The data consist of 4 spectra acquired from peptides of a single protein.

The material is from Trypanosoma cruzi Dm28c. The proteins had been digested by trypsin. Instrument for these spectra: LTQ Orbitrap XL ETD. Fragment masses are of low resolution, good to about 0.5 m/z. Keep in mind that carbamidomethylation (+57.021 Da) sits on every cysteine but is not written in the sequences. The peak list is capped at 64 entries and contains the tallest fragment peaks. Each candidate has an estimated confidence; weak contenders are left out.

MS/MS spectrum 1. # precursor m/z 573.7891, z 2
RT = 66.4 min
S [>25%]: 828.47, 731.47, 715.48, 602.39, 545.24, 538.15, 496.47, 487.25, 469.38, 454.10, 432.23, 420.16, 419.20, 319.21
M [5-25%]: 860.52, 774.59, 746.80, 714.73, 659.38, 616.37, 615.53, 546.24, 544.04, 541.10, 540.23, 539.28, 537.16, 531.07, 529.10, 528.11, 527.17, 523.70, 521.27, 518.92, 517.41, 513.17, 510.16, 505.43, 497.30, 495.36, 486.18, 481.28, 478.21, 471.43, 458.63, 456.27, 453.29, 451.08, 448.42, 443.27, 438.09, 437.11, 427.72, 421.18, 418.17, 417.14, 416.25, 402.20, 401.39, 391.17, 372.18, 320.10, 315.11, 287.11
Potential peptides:
1. [Acetyl]-MLEEAVLDGK (very strong, 99%)
Assignments: b2 (287.11); y3 (319.21); b3 (416.25); y4 (432.23); y9++ (487.25); b4-H2O (527.17); b4 (545.24); y6 (602.39); b5 (616.37); b6 (715.48); y7 (731.47); b7 (828.47); y8 (860.52)

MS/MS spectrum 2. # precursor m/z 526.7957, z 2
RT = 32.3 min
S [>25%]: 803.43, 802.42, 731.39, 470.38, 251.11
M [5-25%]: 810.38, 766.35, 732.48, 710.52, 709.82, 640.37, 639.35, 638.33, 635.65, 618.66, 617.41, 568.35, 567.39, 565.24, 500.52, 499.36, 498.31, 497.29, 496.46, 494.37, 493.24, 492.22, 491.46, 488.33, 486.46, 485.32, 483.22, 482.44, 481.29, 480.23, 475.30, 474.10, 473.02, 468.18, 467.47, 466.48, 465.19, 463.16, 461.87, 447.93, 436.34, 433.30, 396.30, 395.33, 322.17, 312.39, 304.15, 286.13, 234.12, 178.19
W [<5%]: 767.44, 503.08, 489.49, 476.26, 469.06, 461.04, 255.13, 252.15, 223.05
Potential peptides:
1. LHANESLLR (very strong, 99%)
Assignments: a2 (223.05); b2 (251.11); b3-H2O (304.15); b3 (322.17); b4 (436.34); y8++ (470.38); y4 (488.33); y4 isotope (489.49); b5 (565.24); y5 (617.41); y6 (731.39); y6 isotope (732.48); y7 (802.42); y7 isotope (803.43)

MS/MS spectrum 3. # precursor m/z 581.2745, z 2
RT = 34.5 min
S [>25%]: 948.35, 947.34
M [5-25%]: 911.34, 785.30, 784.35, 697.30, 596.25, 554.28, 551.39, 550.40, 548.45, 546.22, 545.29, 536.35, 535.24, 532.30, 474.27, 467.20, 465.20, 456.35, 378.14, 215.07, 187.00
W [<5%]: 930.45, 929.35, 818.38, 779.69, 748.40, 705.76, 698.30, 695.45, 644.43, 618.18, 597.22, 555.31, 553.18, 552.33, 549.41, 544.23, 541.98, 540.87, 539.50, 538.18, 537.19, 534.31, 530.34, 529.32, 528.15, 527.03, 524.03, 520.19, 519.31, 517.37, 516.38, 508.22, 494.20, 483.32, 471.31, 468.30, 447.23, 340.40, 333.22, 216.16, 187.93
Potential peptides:
1. TIYSTEYER (very strong, 99%)
Assignments: a2 (187.00); b2 (215.07); b3 (378.14); b4-H2O (447.23); b4 (465.20); y3 (467.20); y3 isotope (468.30); y7++ (474.27); y4 (596.25); y4 isotope (597.22); b6 (695.45); y5 (697.30); y5 isotope (698.30); y6 (784.35); y6 isotope (785.30); y7-H2O (929.35); y7 (947.34); y7 isotope (948.35)

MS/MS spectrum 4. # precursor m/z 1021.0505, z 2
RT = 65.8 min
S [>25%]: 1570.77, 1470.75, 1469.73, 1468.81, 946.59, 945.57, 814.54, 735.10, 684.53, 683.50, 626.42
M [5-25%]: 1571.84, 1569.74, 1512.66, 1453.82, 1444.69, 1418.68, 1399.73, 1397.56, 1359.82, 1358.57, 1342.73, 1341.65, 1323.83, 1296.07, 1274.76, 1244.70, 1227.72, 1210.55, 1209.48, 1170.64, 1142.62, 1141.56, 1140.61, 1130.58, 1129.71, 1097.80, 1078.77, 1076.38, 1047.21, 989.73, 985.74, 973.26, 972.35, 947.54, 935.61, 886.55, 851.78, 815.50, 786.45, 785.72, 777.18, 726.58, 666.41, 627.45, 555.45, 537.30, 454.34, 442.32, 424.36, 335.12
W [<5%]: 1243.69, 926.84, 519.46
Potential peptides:
1. TALSVTPQNIAMMGPLLQR (very strong, 99%)
Assignments: b5-H2O (454.34); b6-H2O (555.45); y5 (626.42); y5 isotope (627.45); y6-NH3 (666.41); y6 (683.50); y6 isotope (684.53); y13++ (735.10); y14++ (785.72); y7 (814.54); y7 isotope (815.50); y8 (945.57); y8 isotope (946.59); b11-H2O (1078.77); y10 (1129.71); y10 isotope (1130.58); b12 (1227.72); y11 (1243.69); b13-NH3 (1341.65); b13-NH3 isotope (1342.73); y13 (1468.81); y13 isotope (1469.73); b15 (1512.66); y14 (1569.74)

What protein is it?
Uncharacterized protein (TCDM_04906, V5BF96).

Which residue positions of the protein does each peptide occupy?
MLEEAVLDGK (1-10), LHANESLLR (21-29), TALSVTPQNIAMMGPLLQR (387-405), TIYSTEYER (592-600).

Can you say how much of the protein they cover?
The sequence coverage is 47 of 623 residues, equal to 8%.